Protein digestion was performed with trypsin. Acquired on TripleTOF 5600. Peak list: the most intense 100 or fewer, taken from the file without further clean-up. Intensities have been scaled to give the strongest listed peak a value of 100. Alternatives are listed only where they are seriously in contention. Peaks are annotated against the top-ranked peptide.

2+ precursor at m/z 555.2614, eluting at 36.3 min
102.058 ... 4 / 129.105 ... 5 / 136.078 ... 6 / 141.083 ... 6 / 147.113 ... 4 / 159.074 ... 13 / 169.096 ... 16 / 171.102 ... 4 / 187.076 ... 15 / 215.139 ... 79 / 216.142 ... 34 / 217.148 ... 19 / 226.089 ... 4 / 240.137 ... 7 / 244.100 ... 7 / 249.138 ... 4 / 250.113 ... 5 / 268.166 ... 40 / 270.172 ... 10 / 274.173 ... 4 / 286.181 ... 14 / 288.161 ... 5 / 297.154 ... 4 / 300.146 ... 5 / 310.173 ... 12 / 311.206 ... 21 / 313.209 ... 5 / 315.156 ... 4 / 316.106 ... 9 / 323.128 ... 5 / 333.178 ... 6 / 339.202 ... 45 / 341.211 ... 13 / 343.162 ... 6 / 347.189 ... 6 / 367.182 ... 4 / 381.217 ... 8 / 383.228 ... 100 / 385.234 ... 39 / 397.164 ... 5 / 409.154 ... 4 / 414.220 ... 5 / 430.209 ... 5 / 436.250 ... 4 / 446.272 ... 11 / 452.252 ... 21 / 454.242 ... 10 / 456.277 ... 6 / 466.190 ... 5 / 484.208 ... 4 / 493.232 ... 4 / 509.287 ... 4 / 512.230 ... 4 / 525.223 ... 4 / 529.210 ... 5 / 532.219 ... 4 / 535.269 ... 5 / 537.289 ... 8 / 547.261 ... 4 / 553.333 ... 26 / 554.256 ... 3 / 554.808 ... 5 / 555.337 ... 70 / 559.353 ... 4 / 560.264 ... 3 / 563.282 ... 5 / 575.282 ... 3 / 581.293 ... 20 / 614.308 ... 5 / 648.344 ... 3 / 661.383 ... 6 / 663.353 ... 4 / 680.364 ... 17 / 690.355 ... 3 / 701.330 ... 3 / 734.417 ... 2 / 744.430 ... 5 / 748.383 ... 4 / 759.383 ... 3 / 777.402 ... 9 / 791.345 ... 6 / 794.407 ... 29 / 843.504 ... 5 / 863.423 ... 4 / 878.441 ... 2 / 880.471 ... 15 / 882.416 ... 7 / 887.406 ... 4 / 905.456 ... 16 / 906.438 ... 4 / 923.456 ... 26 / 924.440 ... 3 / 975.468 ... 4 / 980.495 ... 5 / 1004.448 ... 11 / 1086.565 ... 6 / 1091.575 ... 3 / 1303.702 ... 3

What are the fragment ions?
136.08 imm Y | 147.11 y1 | 159.07 a2 | 187.08 b2 | 310.17 y2 | 381.22 y3 | 452.25 y4 | 563.28 y5-18 | 581.29 y5 | 680.36 y6 | 794.41 y7 | 905.46 y8-18 | 906.44 y8-17 | 923.46 y8

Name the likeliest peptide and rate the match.
DAENVEAAYK 0.99